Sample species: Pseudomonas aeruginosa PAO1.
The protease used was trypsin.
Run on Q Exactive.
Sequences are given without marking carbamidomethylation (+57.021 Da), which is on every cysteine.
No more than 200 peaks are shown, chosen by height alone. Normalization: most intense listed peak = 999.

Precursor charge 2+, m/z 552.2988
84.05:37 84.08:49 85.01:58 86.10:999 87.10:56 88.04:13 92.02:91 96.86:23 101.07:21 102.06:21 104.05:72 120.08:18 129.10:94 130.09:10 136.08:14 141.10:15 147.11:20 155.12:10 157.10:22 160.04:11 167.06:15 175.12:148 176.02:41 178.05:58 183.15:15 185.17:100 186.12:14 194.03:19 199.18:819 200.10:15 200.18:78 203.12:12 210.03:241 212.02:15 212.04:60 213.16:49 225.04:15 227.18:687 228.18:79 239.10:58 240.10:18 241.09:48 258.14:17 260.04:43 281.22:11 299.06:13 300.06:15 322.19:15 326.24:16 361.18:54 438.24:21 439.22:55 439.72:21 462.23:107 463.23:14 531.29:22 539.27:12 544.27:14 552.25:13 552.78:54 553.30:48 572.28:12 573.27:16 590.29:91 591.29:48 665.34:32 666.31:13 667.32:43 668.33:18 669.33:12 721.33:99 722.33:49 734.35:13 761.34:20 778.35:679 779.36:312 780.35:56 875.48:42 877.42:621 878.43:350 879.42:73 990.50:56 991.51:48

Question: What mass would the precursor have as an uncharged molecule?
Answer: From (m/z − 1.00728) × 2 we get 1102.583 Da.

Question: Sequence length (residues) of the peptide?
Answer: Residues: 10.

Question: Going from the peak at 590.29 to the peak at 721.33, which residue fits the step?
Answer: Measured gap 131.04 versus residue mass 131.04: a match to methionine (M).

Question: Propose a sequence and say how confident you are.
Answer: ILVGMQTGER
Conf.: 0.99

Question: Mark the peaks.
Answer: [(175.12, "y1"), (361.18, "y3"), (462.23, "y4"), (590.29, "y5"), (721.33, "y6"), (778.35, "y7"), (877.42, "y8"), (439.22, "y8^2+"), (990.50, "y9"), (227.18, "b2"), (326.24, "b3"), (572.28, "y5-H2O"), (573.27, "y5-NH3"), (199.18, "a2"), (129.10, "int VG-CO"), (157.10, "int VG"), (185.17, "int LV-CO"), (213.16, "int LV"), (84.05, "imm(E-H2O)"), (86.10, "imm(L/I)"), (101.07, "imm(Q)"), (102.06, "imm(E)"), (104.05, "imm(M)"), (87.10, "imm(L/I) iso1"), (200.18, "a2 iso1"), (228.18, "b2 iso1"), (439.72, "y8^2+ iso1"), (463.23, "y4 iso1"), (591.29, "y5 iso1"), (722.33, "y6 iso1"), (779.36, "y7 iso1"), (878.43, "y8 iso1"), (991.51, "y9 iso1")]

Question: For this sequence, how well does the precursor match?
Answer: We calculate m/z 552.2975, so the error is +2.3 ppm.

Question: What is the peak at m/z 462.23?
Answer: It is y4 at m/z 462.23: the last 4 residues (TGER), charge 1+.